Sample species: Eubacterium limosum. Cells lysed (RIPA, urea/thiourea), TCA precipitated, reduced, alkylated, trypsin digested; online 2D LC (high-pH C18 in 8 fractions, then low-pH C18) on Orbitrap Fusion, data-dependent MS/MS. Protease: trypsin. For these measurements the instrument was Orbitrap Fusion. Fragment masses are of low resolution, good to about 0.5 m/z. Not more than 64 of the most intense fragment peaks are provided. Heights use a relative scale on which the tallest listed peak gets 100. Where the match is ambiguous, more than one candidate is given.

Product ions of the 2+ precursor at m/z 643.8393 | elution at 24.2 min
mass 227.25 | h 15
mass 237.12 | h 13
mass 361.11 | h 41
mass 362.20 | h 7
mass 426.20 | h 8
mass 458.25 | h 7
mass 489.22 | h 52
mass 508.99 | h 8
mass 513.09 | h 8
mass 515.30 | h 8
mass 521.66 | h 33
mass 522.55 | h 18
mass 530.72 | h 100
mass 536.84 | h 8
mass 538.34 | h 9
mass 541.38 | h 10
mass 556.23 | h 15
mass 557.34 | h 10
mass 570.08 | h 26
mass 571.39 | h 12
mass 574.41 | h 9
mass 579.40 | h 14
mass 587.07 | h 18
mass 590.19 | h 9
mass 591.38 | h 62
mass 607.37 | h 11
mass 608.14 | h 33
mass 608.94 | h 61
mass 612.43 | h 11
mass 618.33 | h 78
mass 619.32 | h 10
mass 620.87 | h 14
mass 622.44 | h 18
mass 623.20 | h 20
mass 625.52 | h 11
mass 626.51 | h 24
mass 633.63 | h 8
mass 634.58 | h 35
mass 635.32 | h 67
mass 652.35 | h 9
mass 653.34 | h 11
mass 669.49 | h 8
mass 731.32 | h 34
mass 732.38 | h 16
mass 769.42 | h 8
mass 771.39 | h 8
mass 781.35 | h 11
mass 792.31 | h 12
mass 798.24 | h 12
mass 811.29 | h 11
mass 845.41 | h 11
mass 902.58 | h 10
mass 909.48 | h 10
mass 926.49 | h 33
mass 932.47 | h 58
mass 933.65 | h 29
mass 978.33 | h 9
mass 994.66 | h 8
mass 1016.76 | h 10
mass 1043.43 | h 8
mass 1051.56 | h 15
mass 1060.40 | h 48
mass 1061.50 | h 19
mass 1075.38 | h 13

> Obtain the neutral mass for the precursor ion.
By the relation M = (m/z − 1.00728) × 2, M is 1285.664 Da.

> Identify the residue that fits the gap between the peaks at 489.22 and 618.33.
Gap: 129.11 | Match: glutamate (E) | Residue mass: 129.04

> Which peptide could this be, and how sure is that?
ILQSNLEGAGER, confident, 99%

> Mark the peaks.
530.72 (y10²⁺); 618.33 (y6); 932.47 (y9); 489.22 (y5); 1060.40 (y10); 361.11 (y3); 634.58 (precursor-H2O²⁺); 731.32 (y7); 926.49 (b9); 933.65 (y9+i); 1061.50 (y10+i); 732.38 (y7+i); 227.25 (b2); 556.23 (b5); 845.41 (y8); 781.35 (b7-NH3); 619.32 (y6+i); 909.48 (b9-NH3); 538.34 (b5-H2O); 652.35 (b6-NH3); 1043.43 (y10-NH3); 669.49 (b6); 362.20 (y3+i)

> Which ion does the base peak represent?
The signal at m/z 530.72 is annotated y10²⁺: the last 10 residues (QSNLEGAGER), charge 2+.